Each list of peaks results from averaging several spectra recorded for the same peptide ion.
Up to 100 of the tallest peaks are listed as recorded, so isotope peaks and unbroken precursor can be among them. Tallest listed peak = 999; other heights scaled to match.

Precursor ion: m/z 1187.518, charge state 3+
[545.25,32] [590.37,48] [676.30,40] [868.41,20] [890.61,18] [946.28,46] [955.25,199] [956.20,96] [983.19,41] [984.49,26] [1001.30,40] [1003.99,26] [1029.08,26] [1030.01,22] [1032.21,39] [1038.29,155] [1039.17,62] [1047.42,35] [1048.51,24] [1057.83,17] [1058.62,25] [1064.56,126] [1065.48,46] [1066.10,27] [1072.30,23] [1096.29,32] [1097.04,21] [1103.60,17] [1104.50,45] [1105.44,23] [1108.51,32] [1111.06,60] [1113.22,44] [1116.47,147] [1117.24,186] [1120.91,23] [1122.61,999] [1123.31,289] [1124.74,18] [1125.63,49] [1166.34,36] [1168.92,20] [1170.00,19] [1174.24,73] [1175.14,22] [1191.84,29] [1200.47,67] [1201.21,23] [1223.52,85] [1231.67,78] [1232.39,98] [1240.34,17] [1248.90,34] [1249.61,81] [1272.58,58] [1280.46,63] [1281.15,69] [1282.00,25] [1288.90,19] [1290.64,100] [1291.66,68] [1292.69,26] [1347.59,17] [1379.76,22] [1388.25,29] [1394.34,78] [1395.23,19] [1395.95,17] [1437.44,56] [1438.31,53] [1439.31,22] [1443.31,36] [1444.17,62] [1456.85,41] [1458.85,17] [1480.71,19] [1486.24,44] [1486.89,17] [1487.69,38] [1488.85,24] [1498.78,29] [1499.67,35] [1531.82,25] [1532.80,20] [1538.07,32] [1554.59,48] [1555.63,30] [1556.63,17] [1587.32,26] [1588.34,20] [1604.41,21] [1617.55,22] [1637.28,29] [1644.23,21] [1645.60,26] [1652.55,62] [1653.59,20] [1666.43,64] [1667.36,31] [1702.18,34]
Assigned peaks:
- 590.37: y5
- 1064.56: y9
- 1290.64: y11
- 1554.59: y13
- 1223.52: y20^2
- 1443.31: y24^2
- 545.25: b5
- 676.30: b6
- 1116.47: b10
- 1498.78: b13
- 1486.24: b25^2
- 1637.28: b28^2
- 1231.67: y21-98^2
- 1531.82: y27-98^2
- 984.49: b9-17
- 955.25: b17-98^2
- 1379.76: b24-98^2
- 1065.48: y9 iso1
- 1291.66: y11 iso1
ID: [Dimethyl]-MLQSGMPLDDRPEGQRS[Phospho]PS[Phospho]PEPVYDNMGIR
Estimated confidence: 99%
Close rivals: -
Mods: dimethylation on the N-terminus, phosphorylation on S17 and phosphorylation on S19
Backbone bonds with an ion: 9 of 29
Source protein: Splicing factor-like protein 1 (SF1, Q9LU44)
Residues whose order the peaks leave open: M1-G5, P7-D10, R11-E13, G14-S17, P18-S19, P20-E21, P22-D25, N26-G28, I29-R30

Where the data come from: Sample organism: Arabidopsis thaliana. Spectra were acquired by CID fragmentation. MS2 resolution: low (0.5 m/z tolerance).